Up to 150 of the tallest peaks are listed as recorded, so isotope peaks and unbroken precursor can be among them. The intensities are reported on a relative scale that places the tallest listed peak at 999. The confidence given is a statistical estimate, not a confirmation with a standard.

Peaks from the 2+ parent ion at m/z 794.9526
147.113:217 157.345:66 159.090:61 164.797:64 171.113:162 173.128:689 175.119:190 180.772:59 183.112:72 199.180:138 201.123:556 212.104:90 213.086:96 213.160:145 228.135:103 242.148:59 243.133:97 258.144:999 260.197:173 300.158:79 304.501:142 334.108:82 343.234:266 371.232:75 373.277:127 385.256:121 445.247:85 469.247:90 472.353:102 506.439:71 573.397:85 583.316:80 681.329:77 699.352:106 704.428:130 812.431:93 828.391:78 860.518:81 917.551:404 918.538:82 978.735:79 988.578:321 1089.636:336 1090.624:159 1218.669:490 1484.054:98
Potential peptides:
#1 SLGIETAGGVMTVLIK (99%)
Chemical formula: C70H125N17O22S; Calculated mass: 1587.8906 Da; Precursor mass error: +0.0 ppm; Share of listed intensity explained: 71%; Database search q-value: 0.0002; Termini: one end was not made by the enzyme; Order not shown by the fragments: S1-L2, G9-V10
Peak assignments:
- 147.113: y1
- 171.113: int LG
- 173.128: a2
- 183.112: b2-18
- 201.123: b2
- 213.160: int VL
- 243.133: int IE
- 258.144: b3
- 260.197: y2
- 343.234: a4
- 371.232: b4
- 373.277: y3
- 445.247: int MTVL
- 472.353: y4
- 573.397: y5
- 583.316: b6-18
- 704.428: y6
- 860.518: y8
- 917.551: y9
- 988.578: y10
- 1089.636: y11
- 1218.669: y12

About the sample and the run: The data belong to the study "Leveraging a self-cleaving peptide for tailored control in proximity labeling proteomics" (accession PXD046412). The sample was prepared from Homo sapiens. Sample details: material: cells; extract: streptavidin pull-down of biotinylated proteins. Digest: trypsin. The mass spectrometer was Q Exactive HF. Multiply charged fragments may be listed at their singly charged m/z, since the data were charge-deconvoluted.